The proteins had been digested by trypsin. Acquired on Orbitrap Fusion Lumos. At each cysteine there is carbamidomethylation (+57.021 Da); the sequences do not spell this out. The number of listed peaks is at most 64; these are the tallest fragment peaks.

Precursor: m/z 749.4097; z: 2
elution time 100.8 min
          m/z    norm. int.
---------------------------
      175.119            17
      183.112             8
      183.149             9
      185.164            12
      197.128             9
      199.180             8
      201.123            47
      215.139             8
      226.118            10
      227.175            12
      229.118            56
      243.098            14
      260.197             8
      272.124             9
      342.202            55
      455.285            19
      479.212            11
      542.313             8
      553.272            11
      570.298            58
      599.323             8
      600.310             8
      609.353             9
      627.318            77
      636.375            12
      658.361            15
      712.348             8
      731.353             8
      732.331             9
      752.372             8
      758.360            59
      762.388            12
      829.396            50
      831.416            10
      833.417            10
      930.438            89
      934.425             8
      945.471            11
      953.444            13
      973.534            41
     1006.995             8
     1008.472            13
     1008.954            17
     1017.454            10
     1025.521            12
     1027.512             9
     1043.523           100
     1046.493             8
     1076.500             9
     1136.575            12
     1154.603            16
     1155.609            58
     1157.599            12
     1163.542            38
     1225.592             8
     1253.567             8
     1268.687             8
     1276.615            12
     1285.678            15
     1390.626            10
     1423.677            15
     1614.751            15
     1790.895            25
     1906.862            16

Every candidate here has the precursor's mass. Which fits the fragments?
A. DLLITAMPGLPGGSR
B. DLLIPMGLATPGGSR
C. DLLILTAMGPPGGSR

Result: C, DLLILTAMGPPGGSR. Compare the matched b and y ions: 5 for A, 5 for B and 10 for C.

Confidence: high
Explained peaks: y1 175.12, y6 570.30, y7 627.32, y8 758.36, y9 829.40, y10 930.44, y11 1043.52, b2 229.12, b3 342.20, b4 455.29, y6-NH3 553.27, y11-H2O 1025.52, a2 201.12, internal LT-H2O 197.13, internal LL-CO 199.18, internal LT 215.14, internal LL 227.18
Looks chimeric with: VGDFGFAQFLSNEAYHSSLR [z=3] - b3 272.12, y5 599.32, y6 762.39, y10 1163.54